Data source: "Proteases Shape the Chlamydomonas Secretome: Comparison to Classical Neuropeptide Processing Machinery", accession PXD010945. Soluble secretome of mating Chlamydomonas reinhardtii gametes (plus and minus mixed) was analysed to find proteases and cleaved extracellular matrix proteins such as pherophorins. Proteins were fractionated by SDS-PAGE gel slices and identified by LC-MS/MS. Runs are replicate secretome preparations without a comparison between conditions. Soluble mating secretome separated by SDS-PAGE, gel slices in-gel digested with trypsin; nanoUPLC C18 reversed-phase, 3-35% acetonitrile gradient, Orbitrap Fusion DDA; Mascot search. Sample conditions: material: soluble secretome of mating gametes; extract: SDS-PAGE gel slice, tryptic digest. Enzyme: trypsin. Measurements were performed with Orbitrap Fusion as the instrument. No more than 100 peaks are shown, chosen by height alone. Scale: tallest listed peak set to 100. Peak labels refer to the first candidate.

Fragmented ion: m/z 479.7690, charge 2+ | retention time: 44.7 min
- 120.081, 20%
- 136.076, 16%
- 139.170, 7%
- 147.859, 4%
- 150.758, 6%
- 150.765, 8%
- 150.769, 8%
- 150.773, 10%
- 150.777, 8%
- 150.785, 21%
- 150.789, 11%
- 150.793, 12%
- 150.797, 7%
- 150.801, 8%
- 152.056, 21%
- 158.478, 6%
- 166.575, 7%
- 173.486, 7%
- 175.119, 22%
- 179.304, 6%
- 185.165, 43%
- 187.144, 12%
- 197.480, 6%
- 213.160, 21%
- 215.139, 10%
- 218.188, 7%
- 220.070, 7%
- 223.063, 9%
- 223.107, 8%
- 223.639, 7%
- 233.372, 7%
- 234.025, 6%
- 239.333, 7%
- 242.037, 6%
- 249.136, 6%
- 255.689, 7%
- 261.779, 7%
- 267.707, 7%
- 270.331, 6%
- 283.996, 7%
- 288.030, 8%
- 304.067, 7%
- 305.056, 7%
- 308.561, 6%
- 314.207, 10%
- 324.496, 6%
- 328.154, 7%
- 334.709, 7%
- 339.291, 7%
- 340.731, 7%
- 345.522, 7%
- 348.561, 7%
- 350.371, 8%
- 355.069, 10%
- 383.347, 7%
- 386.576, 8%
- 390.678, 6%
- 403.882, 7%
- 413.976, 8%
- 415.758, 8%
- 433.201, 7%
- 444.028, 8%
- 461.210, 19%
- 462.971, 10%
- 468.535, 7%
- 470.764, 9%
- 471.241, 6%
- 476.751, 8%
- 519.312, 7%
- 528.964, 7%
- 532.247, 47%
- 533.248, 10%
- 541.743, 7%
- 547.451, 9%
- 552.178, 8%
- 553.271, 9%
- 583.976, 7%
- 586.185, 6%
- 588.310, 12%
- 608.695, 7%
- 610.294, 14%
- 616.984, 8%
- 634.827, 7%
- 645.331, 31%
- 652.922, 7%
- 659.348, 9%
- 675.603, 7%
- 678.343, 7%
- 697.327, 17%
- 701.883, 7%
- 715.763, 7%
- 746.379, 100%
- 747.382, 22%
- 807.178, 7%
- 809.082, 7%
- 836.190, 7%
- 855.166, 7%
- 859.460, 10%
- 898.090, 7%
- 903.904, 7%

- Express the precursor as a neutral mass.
  With 1.00728 as the proton mass, (m/z − 1.00728) × 2 = 957.523 Da.

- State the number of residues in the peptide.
  9 residues.

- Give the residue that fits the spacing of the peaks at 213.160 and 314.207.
  The observed gap, 101.047, agrees with the residue mass of threonine (T), 101.048.

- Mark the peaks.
  y1 (175.119), y4 (461.210), y5 (532.247), y6 (645.331), y7 (746.379), y8 (859.460), b2 (213.160), b3 (314.207), a2 (185.165), p-H2O^2+ (470.764), y5 isotope (533.248), y7 isotope (747.382)

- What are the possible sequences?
  1. VLTLANGDR, probability 99%

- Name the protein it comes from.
  Dynein gamma chain, flagellar outer arm (ODA2, Q39575), residues 2194 to 2202 (not unique: other genes encoding it, 1).